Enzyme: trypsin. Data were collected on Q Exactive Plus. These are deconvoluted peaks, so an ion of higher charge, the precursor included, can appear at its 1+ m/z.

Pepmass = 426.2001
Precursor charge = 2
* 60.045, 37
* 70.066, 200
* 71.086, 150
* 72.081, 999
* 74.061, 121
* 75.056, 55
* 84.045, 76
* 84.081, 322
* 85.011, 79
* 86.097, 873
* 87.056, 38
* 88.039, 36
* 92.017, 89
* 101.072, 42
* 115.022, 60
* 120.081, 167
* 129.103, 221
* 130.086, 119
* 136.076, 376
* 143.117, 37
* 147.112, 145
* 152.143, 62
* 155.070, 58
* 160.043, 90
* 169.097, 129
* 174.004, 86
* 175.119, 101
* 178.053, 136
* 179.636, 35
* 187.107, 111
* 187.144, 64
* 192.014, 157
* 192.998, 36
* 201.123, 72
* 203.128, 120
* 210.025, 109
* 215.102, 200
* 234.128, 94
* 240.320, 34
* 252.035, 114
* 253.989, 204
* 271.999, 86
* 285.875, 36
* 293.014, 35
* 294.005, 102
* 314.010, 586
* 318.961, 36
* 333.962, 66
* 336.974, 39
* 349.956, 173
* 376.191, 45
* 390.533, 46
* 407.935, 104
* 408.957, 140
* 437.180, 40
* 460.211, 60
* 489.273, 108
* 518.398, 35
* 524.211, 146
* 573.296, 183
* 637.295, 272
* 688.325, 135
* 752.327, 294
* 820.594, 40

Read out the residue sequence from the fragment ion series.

With a charge of 2+, the precursor at m/z 426.2001 amounts to 850.386 Da as a neutral molecule.

Series: y; read from: C-terminus; start: water plus a proton (19.018):
y1 175.119: +156.101 = R
y3 437.180: +262.061 = possibly D + M(+15.99), or M + M
y4 524.211: +87.031 = S
y5 637.295: +113.084 = L/I
y6 752.327: +115.032 = D
Step from the final y ion to the whole peptide (MH+): 99.07 = V

Putting the steps together: VDLS[262.061 Da]R. This is not a full sequence. L = Leu or Ile.

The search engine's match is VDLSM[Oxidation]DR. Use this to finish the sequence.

Gap 262.061 -> M[Oxidation]D (262.062)
Calculated mass 850.385 Da; observed 850.386 Da.

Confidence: 0.99
Peak annotations:
y1: 175.12
y3: 437.18
y4: 524.21
y5: 637.30
y6: 752.33
b2: 215.10
y4-CH4SO: 460.21
y5-CH4SO: 573.30
y6-CH4SO: 688.33
a2: 187.11
imm(S): 60.05
imm(V): 72.08
imm(L/I): 86.10
imm(D): 88.04